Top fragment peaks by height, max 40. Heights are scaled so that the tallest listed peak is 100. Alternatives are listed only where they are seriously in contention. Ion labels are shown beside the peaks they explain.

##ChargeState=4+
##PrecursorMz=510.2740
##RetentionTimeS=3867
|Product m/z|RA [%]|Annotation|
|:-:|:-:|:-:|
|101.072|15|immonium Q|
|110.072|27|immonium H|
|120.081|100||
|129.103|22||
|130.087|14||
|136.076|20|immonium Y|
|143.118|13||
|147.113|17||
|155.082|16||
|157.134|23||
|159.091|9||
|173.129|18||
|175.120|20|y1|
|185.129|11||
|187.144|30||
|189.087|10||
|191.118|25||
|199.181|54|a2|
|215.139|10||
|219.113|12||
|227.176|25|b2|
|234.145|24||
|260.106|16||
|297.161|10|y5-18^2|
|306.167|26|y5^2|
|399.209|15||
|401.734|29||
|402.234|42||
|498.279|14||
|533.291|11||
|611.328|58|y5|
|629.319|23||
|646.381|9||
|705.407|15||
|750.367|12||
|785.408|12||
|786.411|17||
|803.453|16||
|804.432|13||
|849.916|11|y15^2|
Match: LLISDTQHYGVTVPHTTR (60%)

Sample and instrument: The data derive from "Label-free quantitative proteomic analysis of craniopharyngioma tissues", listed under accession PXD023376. The biological source of the sample is Homo sapiens. Frozen tumor tissue digested with trypsin; label-free nanoLC-MS/MS on Ultimate 3000 RSLC with EASY-Spray C18 50 cm column coupled to Q Exactive Plus, data-dependent top-15 HCD acquisition. The sample: material: tumor tissue; clinical group: papillary craniopharyngioma. Proteins were digested with trypsin. Spectra from Q Exactive Plus, fragmentation method HCD.